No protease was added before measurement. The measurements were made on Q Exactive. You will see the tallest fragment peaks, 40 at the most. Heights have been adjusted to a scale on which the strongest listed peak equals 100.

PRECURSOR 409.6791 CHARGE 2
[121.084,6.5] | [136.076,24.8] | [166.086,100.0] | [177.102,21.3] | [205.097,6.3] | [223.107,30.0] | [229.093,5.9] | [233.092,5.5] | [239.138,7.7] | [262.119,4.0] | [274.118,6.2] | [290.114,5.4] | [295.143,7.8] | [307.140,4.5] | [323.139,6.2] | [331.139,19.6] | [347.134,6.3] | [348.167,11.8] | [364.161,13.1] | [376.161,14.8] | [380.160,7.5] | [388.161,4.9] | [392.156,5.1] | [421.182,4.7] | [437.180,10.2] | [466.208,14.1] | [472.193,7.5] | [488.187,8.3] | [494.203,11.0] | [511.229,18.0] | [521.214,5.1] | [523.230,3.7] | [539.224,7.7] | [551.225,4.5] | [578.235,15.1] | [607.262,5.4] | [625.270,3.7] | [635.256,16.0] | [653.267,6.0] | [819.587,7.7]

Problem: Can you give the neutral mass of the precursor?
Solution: 817.344 Da, i.e. (m/z − 1.00728) × 2.

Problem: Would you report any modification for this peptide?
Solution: No reportable modification.

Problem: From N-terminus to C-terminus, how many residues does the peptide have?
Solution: Number of residues: 9.

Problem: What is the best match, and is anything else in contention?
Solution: FGGGGYGGF
Chance of being right: 0.95

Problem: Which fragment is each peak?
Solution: 136.076 = imm(Y); 166.086 = y1; 177.102 = a2; 205.097 = b2; 223.107 = y2; 229.093 = int. GGGG; 262.119 = b3; 348.167 = a5; 376.161 = b5; 511.229 = a6; 521.214 = b6-H2O; 539.224 = b6; 578.235 = b7-H2O; 625.270 = a8; 635.256 = b8-H2O; 653.267 = b8

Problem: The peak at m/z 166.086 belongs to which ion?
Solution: m/z 166.086 = y1; the last residue (F), charge 1+.

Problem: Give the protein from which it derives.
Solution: ATP-dependent RNA helicase DDX3X (DDX3X, O00571), residues 634 to 642 (other genes whose proteins hold it: 1).